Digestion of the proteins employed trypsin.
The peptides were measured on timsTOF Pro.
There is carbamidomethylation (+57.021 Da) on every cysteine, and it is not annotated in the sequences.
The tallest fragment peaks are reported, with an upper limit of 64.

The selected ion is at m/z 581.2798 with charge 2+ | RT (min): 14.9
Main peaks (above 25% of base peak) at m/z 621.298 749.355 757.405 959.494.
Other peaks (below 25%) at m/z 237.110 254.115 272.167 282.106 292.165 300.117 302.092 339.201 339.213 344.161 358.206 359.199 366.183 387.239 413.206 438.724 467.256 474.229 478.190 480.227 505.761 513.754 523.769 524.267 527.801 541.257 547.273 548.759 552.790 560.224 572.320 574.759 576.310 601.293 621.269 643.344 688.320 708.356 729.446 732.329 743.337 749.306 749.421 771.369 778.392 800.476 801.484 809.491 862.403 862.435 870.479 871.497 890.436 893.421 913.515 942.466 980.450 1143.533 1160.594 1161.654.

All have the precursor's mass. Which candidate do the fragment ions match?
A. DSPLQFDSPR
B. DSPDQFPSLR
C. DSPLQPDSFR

A = DSPLQFDSPR.

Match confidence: almost certain
Interpreted peaks: {"272.167": "y2+", "282.106": "b3-H2O+", "300.117": "b3+", "339.201": "int(PLQ)", "359.199": "y3+", "366.183": "y6-H2O++", "413.206": "b4+", "474.229": "y4+", "478.190": "int(QFDS)", "523.769": "y9++", "524.267": "y9++ isotope", "541.257": "b5+", "601.293": "int(PLQFD)", "621.298": "y5+", "688.320": "b6+", "732.329": "y6-NH3+", "749.355": "y6+", "862.435": "y7+", "942.466": "y8-NH3+", "959.494": "y8+"}